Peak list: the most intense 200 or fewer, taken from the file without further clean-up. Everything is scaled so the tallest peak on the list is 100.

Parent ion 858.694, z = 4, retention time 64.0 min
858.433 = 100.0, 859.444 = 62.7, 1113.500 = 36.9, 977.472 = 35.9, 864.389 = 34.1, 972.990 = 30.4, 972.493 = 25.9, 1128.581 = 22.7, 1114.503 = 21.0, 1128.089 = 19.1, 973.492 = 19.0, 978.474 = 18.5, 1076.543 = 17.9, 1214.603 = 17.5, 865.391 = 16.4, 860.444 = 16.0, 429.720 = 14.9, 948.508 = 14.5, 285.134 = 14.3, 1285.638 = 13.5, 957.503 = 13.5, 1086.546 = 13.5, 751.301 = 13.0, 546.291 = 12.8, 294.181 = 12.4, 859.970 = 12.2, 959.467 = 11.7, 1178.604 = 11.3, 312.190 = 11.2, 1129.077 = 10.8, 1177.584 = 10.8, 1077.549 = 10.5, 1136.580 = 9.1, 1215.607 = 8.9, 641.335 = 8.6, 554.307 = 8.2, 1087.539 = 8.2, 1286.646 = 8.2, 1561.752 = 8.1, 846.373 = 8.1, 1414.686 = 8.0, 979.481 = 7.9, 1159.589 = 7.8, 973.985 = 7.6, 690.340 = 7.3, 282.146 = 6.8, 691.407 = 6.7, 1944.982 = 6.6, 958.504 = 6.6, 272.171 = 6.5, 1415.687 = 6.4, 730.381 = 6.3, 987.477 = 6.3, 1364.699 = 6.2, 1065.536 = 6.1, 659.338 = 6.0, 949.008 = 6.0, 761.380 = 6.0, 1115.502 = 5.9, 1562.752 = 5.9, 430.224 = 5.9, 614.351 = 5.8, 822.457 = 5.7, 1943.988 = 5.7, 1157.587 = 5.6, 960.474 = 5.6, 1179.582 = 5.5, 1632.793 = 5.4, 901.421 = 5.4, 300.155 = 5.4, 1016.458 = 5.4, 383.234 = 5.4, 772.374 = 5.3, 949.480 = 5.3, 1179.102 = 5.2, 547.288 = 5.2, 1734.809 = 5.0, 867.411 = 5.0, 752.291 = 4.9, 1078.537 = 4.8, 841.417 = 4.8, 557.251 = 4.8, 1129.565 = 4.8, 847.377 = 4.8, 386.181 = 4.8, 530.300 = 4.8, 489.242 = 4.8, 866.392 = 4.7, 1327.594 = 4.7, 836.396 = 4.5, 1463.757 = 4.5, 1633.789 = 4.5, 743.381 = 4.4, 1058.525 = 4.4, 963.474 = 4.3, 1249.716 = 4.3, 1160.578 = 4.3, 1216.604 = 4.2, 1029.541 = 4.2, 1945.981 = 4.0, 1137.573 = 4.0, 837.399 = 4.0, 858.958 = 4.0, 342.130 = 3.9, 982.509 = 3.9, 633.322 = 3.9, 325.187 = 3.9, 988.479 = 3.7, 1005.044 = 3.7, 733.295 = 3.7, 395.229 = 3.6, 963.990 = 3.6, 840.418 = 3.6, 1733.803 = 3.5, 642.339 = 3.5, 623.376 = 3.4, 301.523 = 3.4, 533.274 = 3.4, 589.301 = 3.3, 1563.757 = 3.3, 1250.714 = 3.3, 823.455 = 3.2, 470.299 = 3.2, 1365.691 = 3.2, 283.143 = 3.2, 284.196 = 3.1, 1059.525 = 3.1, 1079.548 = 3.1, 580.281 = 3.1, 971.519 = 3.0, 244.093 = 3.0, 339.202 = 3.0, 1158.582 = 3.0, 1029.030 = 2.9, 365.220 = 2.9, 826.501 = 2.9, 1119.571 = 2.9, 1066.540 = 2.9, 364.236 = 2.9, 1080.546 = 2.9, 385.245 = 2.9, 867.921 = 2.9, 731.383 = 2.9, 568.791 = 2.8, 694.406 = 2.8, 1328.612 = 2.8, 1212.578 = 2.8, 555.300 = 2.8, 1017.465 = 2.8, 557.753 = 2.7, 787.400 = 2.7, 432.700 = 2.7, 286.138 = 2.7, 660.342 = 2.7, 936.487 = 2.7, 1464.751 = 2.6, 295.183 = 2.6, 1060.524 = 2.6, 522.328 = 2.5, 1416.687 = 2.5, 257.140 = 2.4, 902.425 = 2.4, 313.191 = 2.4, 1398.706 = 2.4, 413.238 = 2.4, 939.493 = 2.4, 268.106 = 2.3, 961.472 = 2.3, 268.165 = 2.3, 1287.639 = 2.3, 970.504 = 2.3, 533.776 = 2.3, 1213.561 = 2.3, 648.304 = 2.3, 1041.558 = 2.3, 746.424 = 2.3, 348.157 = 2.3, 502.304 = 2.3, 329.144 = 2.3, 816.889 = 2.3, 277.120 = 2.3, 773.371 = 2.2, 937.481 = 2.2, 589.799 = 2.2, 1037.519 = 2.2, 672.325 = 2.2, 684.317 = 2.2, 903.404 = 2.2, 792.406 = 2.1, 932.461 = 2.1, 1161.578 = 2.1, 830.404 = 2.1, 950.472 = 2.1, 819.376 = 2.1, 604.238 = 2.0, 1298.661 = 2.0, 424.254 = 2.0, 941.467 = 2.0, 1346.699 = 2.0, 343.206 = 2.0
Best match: FHTSYDLLVTPTLPITAFEAGAEVPAGSPHHR
Assignment confidence: 99%
Calculated monoisotopic mass: 3430.7310 Da; Bonds covered: 23 of 31; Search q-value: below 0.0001; Neutral mass: 3430.747 Da; Residues the ladder does not order: F1-H2, S4-D6, P11-T12, P14-I15, P29-R32
What each peak is: 546.291 [y(4)], 633.322 [y(5)], 690.340 [y(6)], 761.380 [y(7)], 429.720 [y(8)²⁺], 957.503 [y(9)], 1086.546 [y(10)], 1157.587 [y(11)], 1214.603 [y(12)], 1285.638 [y(13)], 1414.686 [y(14)], 1561.752 [y(15)], 1632.793 [y(16)], 816.889 [y(16)²⁺], 867.411 [y(17)²⁺], 1943.988 [y(19)], 972.493 [y(19)²⁺], 1029.030 [y(20)²⁺], 1128.089 [y(22)²⁺], 1178.604 [y(23)²⁺], 285.134 [b(2)], 386.181 [b(3)], 751.301 [b(6)], 864.389 [b(7)], 432.700 [b(7)²⁺], 977.472 [b(8)], 489.242 [b(8)²⁺], 1076.543 [b(9)], 1177.584 [b(10)], 589.301 [b(10)²⁺], 672.325 [y(6)-H2O], 743.381 [y(7)-H2O], 840.418 [y(8)-H2O], 841.417 [y(8)-NH3], 939.493 [y(9)-H2O], 772.374 [y(15)-H2O²⁺], 963.474 [y(19)-H2O²⁺], 963.990 [y(19)-NH3²⁺], 1119.571 [y(22)-NH3²⁺], 733.295 [b(6)-H2O], 846.373 [b(7)-H2O], 959.467 [b(8)-H2O], 1058.525 [b(9)-H2O], 1159.589 [b(10)-H2O], 257.140 [a(2)], 836.396 [a(7)], 949.480 [a(8)], 268.165 [int VPA], 277.120 [int FE], 282.146 [int TPT-H2O], 294.181 [int PTL-H2O], 300.155 [int TPT], 312.190 [int PTL], 325.187 [int VPAG], 329.144 [int EAGA], 348.157 [int AFE], 413.238 [int TPTL], 522.328 [int PTLPI], 530.300 [int PITAF], 623.376 [int PTLPIT], 659.338 [int PITAFE], 286.138 [b(2) iso1], 295.183 [int PTL-H2O iso1], 313.191 [int PTL iso1], 430.224 [y(8)²⁺ iso1], 589.799 [b(10)²⁺ iso1], 660.342 [int PITAFE iso1], 837.399 [a(7) iso1], 847.377 [b(7)-H2O iso1], 865.391 [b(7) iso1], 866.392 [b(7) iso2], 958.504 [y(9) iso1], 960.474 [b(8)-H2O iso1], 961.472 [b(8)-H2O iso2], 972.990 [y(19)²⁺ iso1], 973.492 [y(19)²⁺ iso2], 973.985 [y(19)²⁺ iso3], 978.474 [b(8) iso1], 979.481 [b(8) iso2], 1059.525 [b(9)-H2O iso1], 1060.524 [b(9)-H2O iso2], 1077.549 [b(9) iso1], 1158.582 [y(11) iso1], 1179.102 [y(23)²⁺ iso1], 1215.607 [y(12) iso1], 1216.604 [y(12) iso2], 1286.646 [y(13) iso1], 1287.639 [y(13) iso2], 1415.687 [y(14) iso1], 1416.687 [y(14) iso2], 1562.752 [y(15) iso1], 1563.757 [y(15) iso2], 1633.789 [y(16) iso1], 1944.982 [y(19) iso1], 1945.981 [y(19) iso2]

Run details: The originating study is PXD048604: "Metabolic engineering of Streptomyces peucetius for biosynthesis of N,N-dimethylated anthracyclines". Source species: Streptomyces peucetius subsp. caesius. The peptides come from proteins digested with trypsin. Instrument and fragmentation method: Q Exactive HF, HCD.